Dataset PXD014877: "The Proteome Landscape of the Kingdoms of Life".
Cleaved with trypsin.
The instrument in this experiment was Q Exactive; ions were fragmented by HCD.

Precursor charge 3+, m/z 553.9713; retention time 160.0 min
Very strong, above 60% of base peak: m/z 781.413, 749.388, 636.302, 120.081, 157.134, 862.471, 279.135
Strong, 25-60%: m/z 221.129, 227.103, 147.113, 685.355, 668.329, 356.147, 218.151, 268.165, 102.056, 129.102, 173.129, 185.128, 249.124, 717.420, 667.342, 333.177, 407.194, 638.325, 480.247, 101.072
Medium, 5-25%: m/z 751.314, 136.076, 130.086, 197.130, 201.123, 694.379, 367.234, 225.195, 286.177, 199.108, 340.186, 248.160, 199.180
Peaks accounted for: {"101.072": "a1+", "102.056": "imm E", "129.102": "y1-H2O+", "130.086": "y1-NH3+", "147.113": "y1+", "407.194": "y3+", "636.302": "y5+", "667.342": "b6-H2O+", "668.329": "b6-NH3+", "685.355": "b6+", "749.388": "y6+", "781.413": "b7-NH3+", "862.471": "y7+"}
Suggested sequence: QLLSNELLLTQMEK (90%)
Modified residues: none; Bond coverage: 6 of 13; Observed mass: 1658.892 Da; Order not shown by the fragments: Q1-E6, T10-Q11, M12-E13